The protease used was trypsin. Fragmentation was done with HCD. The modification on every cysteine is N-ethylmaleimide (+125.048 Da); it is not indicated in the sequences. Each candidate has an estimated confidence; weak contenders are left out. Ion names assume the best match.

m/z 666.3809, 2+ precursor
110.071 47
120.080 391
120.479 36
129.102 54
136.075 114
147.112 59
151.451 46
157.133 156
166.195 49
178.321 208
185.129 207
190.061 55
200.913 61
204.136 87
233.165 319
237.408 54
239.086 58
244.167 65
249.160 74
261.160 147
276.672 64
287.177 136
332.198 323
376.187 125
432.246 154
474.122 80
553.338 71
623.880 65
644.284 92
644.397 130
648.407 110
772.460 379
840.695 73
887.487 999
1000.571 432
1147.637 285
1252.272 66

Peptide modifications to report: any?
No.

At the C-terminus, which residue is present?
Lysine [K].

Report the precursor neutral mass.
1330.747 Da [(m/z − 1.00728) × 2].

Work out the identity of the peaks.
| m/z | ion |
|---|---|
| 120.080 | F immonium |
| 129.102 | y1-18 |
| 147.112 | y1 |
| 157.133 | a2 |
| 185.129 | b2 |
| 204.136 | y2 |
| 233.165 | internal FI-28 |
| 261.160 | internal FI |
| 332.198 | b3 |
| 376.187 | internal FID |
| 432.246 | y4 |
| 644.397 | y6 |
| 772.460 | y8 |
| 887.487 | y9 |
| 1000.571 | y10 |
| 1147.637 | y11 |

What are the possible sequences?
LAFIDGALVVEGK 0.99

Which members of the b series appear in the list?
b2 and b3.

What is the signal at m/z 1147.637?
m/z: 1147.637 | Ion: y11 | Description: the last 11 residues (FIDGALVVEGK), charge 1+